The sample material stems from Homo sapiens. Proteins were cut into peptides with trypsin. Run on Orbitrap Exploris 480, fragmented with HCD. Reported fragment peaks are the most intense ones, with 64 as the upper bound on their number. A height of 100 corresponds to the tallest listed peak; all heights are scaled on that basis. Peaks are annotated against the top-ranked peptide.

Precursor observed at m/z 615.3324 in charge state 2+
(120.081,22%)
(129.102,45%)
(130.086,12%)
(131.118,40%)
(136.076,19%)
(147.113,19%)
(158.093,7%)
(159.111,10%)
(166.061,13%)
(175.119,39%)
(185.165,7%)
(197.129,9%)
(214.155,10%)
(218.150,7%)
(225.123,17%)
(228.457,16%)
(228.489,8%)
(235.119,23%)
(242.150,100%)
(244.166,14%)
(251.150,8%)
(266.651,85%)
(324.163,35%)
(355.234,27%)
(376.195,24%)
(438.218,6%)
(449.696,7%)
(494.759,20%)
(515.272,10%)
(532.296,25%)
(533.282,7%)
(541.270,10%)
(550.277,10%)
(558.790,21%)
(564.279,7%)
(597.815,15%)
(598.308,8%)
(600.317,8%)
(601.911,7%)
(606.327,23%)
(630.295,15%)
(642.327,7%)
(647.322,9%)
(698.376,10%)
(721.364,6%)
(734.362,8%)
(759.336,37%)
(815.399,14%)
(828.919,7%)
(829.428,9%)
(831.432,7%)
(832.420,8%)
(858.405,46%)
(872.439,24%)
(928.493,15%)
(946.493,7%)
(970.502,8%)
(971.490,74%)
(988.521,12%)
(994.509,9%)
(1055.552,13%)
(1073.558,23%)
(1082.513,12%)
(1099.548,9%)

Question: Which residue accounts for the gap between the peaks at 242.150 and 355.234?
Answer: For a gap of 113.084, the match is leucine or isoleucine (L/I), with residue mass 113.084.

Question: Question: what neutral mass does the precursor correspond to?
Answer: Mass (neutral) 1228.650 Da, computed as (m/z − 1.00728) × 2.

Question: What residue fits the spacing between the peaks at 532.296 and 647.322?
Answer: A gap of 115.026 fits aspartate (D), residue mass 115.027.

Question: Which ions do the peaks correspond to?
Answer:
m/z 158.093: y1-NH3
m/z 175.119: y1
m/z 214.155: a2
m/z 225.123: b2-NH3
m/z 242.150: b2
m/z 266.651: y5²⁺
m/z 324.163: y6²⁺
m/z 355.234: b3
m/z 376.195: y4
m/z 438.218: y8²⁺
m/z 494.759: y9²⁺
m/z 515.272: y5-NH3
m/z 532.296: y5
m/z 550.277: y10-NH3²⁺
m/z 558.790: y10²⁺
m/z 606.327: precursor-H2O²⁺
m/z 630.295: y6-NH3
m/z 647.322: y6
m/z 698.376: b6
m/z 759.336: y7-NH3
m/z 858.405: y8-NH3
m/z 970.502: y9-H2O
m/z 971.490: y9-NH3
m/z 988.521: y9
m/z 1055.552: b10
m/z 1099.548: y10-NH3

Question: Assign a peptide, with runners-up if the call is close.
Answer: LQLVEDRGSGR
Estimated probability: 99%
Also possible: n/a

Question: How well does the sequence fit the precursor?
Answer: Referenced to the computed m/z of 615.3335, the error is -1.7 ppm.

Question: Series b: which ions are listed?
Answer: b2, b3, b6 and b10.

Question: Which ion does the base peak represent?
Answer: m/z 242.150 corresponds to b2, i.e. the first 2 residues (LQ), charge 1+.